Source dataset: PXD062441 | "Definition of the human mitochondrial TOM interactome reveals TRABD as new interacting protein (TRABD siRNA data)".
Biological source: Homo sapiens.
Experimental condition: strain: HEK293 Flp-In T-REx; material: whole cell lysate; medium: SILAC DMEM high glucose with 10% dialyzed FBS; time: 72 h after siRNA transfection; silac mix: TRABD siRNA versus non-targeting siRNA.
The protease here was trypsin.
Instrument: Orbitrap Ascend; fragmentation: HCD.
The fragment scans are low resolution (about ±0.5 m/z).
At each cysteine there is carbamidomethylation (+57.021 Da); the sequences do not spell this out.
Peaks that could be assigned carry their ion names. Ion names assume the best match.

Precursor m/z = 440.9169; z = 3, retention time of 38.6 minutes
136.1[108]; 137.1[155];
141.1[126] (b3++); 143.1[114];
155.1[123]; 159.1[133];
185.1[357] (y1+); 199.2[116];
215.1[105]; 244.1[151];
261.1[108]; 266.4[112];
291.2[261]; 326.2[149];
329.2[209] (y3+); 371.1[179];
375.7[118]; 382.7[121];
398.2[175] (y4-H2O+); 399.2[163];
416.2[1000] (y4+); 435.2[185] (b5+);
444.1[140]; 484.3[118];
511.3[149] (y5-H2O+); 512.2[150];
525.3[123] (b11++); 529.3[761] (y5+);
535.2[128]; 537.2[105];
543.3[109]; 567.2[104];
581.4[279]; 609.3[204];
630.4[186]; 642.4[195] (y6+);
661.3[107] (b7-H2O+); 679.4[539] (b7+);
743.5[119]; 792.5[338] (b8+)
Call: SGK[+8.0142]PGPFLLSGSR[+10.0083]
Conf.: very high, 99%
Modifications: a heavy SILAC label on K3 and a heavy SILAC label on R13
Explained intensity: 53%
Observed mass: 1319.729 Da
Residues whose order the peaks leave open: S1-K3, P4-G5, P6-F7